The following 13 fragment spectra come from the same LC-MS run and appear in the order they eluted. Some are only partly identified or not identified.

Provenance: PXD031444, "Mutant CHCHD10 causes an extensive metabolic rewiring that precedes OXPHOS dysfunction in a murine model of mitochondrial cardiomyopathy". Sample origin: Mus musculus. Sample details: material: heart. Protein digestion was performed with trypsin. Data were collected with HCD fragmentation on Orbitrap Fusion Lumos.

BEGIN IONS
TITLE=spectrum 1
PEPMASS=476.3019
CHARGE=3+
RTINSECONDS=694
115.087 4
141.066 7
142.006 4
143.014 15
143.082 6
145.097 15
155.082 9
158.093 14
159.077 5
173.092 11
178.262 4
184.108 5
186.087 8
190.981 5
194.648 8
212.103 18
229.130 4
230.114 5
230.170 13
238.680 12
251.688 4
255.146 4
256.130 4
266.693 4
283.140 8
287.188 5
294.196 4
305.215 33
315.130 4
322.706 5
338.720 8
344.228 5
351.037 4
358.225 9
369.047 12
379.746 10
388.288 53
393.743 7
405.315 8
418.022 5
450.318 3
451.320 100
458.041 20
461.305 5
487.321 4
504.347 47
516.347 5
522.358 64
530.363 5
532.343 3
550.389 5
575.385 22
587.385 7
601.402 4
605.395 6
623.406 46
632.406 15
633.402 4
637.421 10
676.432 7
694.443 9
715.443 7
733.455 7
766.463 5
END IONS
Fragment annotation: y(1) (451.320); y(2) (522.358); y(3) (623.406); y(4) (694.443); b(2) (504.347); b(3) (575.385); b(4) (632.406); b(5) (733.455); y(3)-H2O (605.395); y(4)-H2O (676.432); y(4)-H2O^2+ (338.720); b(2)-NH3 (487.321); b(5)-H2O (715.443); b(5)-H2O^2+ (358.225); b(6)-H2O^2+ (393.743); a(1) (405.315); int. AA-CO (115.087); int. GT-H2O (141.066); int. AA (143.082); int. TA-CO (145.097); int. TA-H2O (155.082); int. GT (159.077); int. TA (173.092); int. AGT-H2O (212.103); int. AGT (230.114); intact tag (305.215)
Sequence: K[TMTpro]AAGTATAK[TMTpro] (prob. 0.90); or [TMTpro]-KAAGTATAK[TMTpro] (prob. 0.05)
Calculated mass: 1425.8801 Da

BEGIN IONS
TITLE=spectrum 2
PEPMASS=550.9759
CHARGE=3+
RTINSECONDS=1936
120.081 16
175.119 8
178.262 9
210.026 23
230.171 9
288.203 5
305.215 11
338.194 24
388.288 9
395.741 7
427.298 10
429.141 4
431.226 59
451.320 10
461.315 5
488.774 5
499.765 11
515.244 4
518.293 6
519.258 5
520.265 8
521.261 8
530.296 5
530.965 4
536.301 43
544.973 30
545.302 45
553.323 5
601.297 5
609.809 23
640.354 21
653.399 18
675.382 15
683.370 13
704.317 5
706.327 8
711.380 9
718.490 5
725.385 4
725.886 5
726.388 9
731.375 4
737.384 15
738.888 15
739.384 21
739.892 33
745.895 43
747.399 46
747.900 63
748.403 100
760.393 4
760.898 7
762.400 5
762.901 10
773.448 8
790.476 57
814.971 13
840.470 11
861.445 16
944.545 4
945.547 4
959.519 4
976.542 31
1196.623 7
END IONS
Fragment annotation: nothing assigned
Sequence: no reliable match

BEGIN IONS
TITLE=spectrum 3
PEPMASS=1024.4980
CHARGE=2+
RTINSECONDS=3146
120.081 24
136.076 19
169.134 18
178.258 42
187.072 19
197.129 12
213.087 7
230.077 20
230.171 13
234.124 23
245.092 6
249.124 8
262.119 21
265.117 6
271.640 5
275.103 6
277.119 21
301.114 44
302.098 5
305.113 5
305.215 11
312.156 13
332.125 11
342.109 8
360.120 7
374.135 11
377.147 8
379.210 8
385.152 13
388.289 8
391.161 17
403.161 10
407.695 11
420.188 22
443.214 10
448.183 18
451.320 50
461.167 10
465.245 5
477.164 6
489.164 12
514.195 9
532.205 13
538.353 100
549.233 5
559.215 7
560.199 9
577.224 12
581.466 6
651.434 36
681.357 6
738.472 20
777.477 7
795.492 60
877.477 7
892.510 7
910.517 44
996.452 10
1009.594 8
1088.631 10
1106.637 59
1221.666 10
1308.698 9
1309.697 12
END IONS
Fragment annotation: y(1) (451.320); y(2) (538.353); y(3) (651.434); y(4) (738.472); y(5) (795.492); y(6) (910.517); y(7) (1009.594); y(8) (1106.637); y(9) (1221.666); y(10) (1308.698); b(2) (187.072); b(3) (301.114); b(4) (448.183); b(5) (577.224); y(5)-H2O (777.477); y(6)-H2O (892.510); y(8)-H2O (1088.631); b(5)-H2O (559.215); b(5)-NH3 (560.199); a(4) (420.188); a(5) (549.233); int. PV-CO (169.134); int. PV (197.129); int. DP (213.087); int. DN (230.077); int. NF-CO (234.124); int. FE-CO (249.124); int. NF (262.119); int. FE (277.119); int. DPV (312.156); int. DNF (377.147); int. NFE (391.161); imm. F (120.081); imm. Y (136.076); intact tag (305.215); y(10) M+1 (1309.697)
Sequence: ADNFEYSDPVDGSISK[TMTpro] (prob. 0.99)
Calculated mass: 2046.9707 Da

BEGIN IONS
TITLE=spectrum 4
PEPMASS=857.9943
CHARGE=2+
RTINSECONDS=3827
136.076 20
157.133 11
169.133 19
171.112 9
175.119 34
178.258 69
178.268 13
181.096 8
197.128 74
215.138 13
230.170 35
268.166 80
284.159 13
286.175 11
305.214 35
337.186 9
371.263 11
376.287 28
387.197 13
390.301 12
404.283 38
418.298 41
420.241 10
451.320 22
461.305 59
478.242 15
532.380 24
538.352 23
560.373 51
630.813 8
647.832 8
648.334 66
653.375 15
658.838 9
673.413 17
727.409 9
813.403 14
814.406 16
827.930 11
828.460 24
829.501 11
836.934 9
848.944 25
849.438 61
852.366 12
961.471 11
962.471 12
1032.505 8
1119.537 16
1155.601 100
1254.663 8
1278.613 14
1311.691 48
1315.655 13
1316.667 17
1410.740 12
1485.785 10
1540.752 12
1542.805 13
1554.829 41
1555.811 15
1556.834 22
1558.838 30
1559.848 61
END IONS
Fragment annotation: y(1) (175.119); y(7) (727.409); y(8) (828.460); y(11) (1155.601); y(12) (1254.663); y(13) (1311.691); b(1) (404.283); b(2) (461.305); b(3) (560.373); y(13)-NH3^2+ (647.832); a(1) (376.287); a(3) (532.380); int. ALT-H2O (268.166); int. ALT (286.175); intact tag (305.214)
Sequence: [TMTpro]-VGVPTETGALTLN[Ammonia-loss]R (prob. 0.35); or anything else (prob. 0.65)

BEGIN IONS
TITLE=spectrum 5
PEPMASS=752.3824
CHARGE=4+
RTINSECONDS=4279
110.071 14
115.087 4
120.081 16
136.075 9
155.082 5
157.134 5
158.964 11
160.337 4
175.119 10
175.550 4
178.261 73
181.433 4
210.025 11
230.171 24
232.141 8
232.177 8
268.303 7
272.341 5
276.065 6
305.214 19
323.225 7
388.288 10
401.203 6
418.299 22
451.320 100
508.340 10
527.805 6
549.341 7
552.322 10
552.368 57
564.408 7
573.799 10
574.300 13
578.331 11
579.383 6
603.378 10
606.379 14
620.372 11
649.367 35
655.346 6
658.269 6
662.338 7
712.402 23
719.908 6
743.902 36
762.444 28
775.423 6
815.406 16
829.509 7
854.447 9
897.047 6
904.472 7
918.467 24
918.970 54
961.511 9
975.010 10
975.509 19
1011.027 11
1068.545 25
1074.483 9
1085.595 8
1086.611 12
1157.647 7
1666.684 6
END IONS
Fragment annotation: y(1) (451.320); y(2) (552.368); y(3) (712.402); b(1) (418.299); b(2) (578.331); b(3) (649.367); b(4) (762.444); b(10)^2+ (743.902); b(13)^2+ (918.467); b(14)^2+ (975.010); imm. Y (136.075); intact tag (305.214); b(14)^2+ M+1 (975.509)
Sequence: [TMTpro]-LC[Carbamidomethyl]AIPNLREN[Deamidated]YGELADC[Carbamidomethyl]C[Carbamidomethyl]TK[TMTpro] (prob. 0.85); or [TMTpro]-LC[Carbamidomethyl]AIPN[Deamidated]LRENYGELADC[Carbamidomethyl]C[Carbamidomethyl]TK[TMTpro] (prob. 0.10)
Calculated mass: 3005.4906 Da

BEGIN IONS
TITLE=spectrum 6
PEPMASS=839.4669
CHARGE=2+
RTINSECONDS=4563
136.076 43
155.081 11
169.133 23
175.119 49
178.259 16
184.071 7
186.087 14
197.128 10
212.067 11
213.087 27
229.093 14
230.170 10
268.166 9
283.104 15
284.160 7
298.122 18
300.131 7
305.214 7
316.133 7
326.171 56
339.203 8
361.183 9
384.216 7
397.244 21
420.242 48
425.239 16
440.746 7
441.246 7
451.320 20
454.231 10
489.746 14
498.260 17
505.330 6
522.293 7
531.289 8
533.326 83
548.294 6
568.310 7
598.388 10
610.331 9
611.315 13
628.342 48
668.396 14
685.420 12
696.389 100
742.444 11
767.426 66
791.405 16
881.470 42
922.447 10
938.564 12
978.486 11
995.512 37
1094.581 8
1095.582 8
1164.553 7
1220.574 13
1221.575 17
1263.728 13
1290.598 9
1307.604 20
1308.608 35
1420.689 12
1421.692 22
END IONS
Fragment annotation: y(1) (451.320); y(2) (598.388); y(3) (685.420); y(4) (742.444); y(6) (938.564); y(9) (1263.728); b(3) (316.133); y(3)-NH3 (668.396); b(3)-H2O (298.122); intact tag (305.214)
Sequence: MSPVPDLVPGSFK[TMTpro] (prob. 0.90)
Calculated mass: 1676.9132 Da

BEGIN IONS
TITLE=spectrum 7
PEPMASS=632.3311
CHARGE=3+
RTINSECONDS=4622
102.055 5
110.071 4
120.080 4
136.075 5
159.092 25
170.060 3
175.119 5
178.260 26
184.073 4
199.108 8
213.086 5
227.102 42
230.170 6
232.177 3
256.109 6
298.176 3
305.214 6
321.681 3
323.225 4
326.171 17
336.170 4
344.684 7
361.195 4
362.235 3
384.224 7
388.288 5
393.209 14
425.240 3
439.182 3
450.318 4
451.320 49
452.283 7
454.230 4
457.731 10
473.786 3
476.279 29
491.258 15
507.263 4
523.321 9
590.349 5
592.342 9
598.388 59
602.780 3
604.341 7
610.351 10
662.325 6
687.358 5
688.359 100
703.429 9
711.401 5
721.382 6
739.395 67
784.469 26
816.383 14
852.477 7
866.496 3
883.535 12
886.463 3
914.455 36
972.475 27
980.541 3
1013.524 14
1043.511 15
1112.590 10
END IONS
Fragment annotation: y(1) (175.119); y(5) (491.258); y(6) (604.341); y(8) (816.383); y(10) (972.475); y(11) (1043.511); b(1) (452.283); b(2) (523.321); b(3) (610.351); b(4) (739.395); b(5) (852.477); b(7) (980.541); b(3)-H2O (592.342); b(4)-H2O (721.382); a(4) (711.401); imm. E (102.055); imm. F (120.080); intact tag (305.214)
Sequence: [TMTpro]-FASEIAGVD[Dehydrated]DLGTTGR (prob. 0.45); or [TMTpro]-FASEIAGVDD[Dehydrated]LGTTGR (prob. 0.45)

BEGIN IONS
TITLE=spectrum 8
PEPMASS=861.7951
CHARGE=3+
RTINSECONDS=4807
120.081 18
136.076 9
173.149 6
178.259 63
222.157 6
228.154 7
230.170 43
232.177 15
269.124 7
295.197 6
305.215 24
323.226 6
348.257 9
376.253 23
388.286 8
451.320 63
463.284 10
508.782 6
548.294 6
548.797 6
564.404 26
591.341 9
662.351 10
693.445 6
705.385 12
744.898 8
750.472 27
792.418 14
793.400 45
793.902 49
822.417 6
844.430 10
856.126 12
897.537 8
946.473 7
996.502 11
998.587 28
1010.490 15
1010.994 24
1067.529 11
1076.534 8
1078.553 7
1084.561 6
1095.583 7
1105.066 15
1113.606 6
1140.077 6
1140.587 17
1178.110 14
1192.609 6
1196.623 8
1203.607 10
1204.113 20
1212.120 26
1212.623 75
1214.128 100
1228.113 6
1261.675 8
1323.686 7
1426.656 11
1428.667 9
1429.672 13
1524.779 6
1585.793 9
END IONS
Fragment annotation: y(1) (451.320); y(2) (564.404); y(3) (693.445); y(4) (750.472); y(5) (897.537); y(6) (998.587); y(7) (1113.606); y(10)^2+ (744.898); b(1) (376.253); b(2) (463.284); b(3) (591.341); b(4) (705.385); b(5) (792.418); b(7) (1095.583); b(7)^2+ (548.294); b(9) (1323.686); b(9)^2+ (662.351); b(11) (1585.793); b(11)^2+ (793.400); b(15)^2+ (1010.490); y(7)-NH3^2+ (548.797); b(7)-NH3 (1078.553); a(1) (348.257); prec-NH3^3+ (856.126); imm. F (120.081); intact tag (305.215); b(11)^2+ M+1 (793.902); b(15)^2+ M+1 (1010.994)
Sequence: [TMTpro]-ASQNSFRVEFDTFGELK[TMTpro] (prob. 0.99)
Calculated mass: 2582.3626 Da

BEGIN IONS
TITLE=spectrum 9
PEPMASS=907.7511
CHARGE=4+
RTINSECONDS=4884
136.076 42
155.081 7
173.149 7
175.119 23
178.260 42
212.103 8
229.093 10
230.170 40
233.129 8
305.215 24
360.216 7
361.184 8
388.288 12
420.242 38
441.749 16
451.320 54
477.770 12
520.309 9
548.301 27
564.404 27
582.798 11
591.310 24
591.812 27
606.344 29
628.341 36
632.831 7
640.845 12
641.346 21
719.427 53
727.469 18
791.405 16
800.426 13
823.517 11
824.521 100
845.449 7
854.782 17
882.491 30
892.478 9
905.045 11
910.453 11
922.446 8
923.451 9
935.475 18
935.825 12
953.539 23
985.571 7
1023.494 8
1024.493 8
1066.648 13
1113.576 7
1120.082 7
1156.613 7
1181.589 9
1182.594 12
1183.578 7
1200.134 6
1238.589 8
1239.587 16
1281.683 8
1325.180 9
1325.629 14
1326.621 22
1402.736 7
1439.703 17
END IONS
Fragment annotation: y(1) (451.320); y(2) (564.404); y(3) (727.469); y(4) (824.521); y(6) (1066.648); y(9)^2+ (905.045); b(1) (420.242); b(2) (548.301); b(9)^2+ (910.453); b(11)^2+ (1200.134); b(11)^3+ (800.426); b(12)^2+ (1281.683); b(12)^3+ (854.782); b(13)^3+ (892.478); b(14)^2+ (1402.736); a(2) (520.309); imm. Y (136.076); intact tag (305.215)
Sequence: [TMTpro]-DQW[Oxidation]TK[TMTpro]YEEDK[TMTpro]FYLEPYLK[TMTpro] (prob. 0.70); or anything else (prob. 0.30)

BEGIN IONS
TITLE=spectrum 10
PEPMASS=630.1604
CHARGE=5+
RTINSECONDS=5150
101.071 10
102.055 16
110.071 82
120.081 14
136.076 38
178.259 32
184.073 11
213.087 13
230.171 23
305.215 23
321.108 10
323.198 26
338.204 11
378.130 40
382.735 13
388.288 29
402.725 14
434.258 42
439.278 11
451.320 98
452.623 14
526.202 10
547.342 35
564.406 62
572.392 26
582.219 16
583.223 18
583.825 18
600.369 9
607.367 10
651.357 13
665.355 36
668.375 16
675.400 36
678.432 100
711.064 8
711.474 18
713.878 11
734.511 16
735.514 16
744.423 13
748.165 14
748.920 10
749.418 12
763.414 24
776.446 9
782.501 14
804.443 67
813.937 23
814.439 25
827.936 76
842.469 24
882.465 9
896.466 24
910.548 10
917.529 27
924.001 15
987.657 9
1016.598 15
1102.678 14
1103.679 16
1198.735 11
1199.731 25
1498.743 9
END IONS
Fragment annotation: y(1) (451.320); y(2) (564.406); y(3) (711.474); y(4)^2+ (572.392); y(6)^2+ (678.432); y(6)^3+ (452.623); y(11)^3+ (668.375); y(12)^3+ (711.064); b(1) (434.258); b(2) (547.342); b(3) (675.400); b(4) (804.443); b(5) (917.529); b(6) (1016.598); b(12)^2+ (896.466); a(4) (776.446); int. PD (213.087); imm. Q (101.071); imm. E (102.055); imm. H (110.071); imm. F (120.081); imm. Y (136.076); intact tag (305.215)
Sequence: [TMTpro]-ELQELVQYPVEHPDK[TMTpro]FLK[TMTpro], carrying a sodium ion in place of a proton (+21.982 Da) at an undetermined site (prob. 0.90)

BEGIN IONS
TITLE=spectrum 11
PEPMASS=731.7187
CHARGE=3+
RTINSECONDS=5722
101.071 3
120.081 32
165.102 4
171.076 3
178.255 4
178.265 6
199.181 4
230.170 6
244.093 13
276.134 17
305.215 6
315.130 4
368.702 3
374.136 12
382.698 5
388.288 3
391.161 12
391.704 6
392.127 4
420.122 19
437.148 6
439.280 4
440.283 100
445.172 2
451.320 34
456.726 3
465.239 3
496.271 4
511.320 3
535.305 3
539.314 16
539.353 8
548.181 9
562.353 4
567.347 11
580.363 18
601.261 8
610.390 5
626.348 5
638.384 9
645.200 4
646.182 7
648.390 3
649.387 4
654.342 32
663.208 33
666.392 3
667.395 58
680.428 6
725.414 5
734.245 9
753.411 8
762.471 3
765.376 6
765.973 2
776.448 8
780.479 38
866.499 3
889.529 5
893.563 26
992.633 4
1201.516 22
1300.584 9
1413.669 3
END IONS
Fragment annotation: y(1) (451.320); y(2) (580.363); y(3) (667.395); y(4) (780.479); y(5) (893.563); y(6) (992.633); b(7) (1201.516); b(8) (1300.584); b(9) (1413.669); y(2)-H2O (562.353); y(3)-H2O (649.387); y(4)-H2O (762.471); int. FQ[Ammonia-loss]D (374.136); int. FQ[Ammonia-loss]DA (445.172); imm. F (120.081); intact tag (305.215)
Sequence: [TMTpro]-C[Carbamidomethyl]EFQ[Ammonia-loss]DAYVLLSEK[TMTpro] (prob. 0.65); or anything else (prob. 0.35)

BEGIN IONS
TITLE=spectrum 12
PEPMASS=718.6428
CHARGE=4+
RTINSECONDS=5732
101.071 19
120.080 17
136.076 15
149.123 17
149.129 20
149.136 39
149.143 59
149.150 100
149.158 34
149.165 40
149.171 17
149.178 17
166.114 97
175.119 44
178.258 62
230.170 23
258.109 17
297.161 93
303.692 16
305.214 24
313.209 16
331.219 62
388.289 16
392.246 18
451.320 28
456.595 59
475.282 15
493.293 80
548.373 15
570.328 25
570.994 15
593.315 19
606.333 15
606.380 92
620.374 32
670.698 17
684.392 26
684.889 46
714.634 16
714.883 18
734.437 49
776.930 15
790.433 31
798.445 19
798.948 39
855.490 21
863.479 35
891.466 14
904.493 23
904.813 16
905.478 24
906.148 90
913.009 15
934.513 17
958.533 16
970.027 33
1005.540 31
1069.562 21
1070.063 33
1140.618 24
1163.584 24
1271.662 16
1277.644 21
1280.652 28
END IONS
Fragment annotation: y(1) (175.119); y(2) (331.219); y(2)^2+ (166.114); y(4) (593.315); y(4)^2+ (297.161); y(8)^2+ (684.392); y(8)^3+ (456.595); y(10)^2+ (798.445); y(11)^3+ (570.328); y(15)^2+ (1069.562); b(1) (392.246); b(2) (493.293); b(3) (606.380); b(4) (734.437); b(5) (863.479); b(6) (934.513); b(8) (1163.584); y(2)-H2O (313.209); b(2)-H2O (475.282); imm. Q (101.071); imm. F (120.080); intact tag (305.214); y(15)^2+ M+1 (1070.063)
Sequence: [TMTpro]-STLQEANDILN[Deamidated]NLK[TMTpro]DFDRR (prob. 0.65); or [TMTpro]-STLQEANDILNN[Deamidated]LK[TMTpro]DFDRR (prob. 0.30)

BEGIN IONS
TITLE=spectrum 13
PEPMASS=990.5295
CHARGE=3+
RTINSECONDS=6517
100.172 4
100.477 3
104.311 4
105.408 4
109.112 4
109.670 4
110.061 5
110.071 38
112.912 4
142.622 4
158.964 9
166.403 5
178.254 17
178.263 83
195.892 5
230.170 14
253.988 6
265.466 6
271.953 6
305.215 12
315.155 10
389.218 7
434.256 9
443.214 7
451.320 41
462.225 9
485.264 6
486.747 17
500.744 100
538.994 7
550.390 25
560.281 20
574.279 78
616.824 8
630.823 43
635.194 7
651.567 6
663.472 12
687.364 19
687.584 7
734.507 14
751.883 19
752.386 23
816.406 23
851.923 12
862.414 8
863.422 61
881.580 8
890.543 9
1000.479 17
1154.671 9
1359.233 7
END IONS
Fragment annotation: y(1) (451.320); y(2) (550.390); y(3) (663.472); y(4) (734.507); y(5) (881.580); y(8) (1154.671); b(1) (434.256); b(4) (752.386); b(5) (863.422); b(6) (1000.479); b(6)^2+ (500.744); b(7)^2+ (574.279); b(8)^2+ (630.823); b(9)^2+ (687.364); b(10)^2+ (751.883); b(11)^2+ (816.406); b(12)^2+ (851.923); int. LEEA (443.214); int. ILEE (485.264); imm. H (110.071); intact tag (305.215)
Sequence: [TMTpro]-EFNGQ[Ammonia-loss]HFILEEAITGDFALVK[TMTpro] (prob. 0.35); or anything else (prob. 0.65)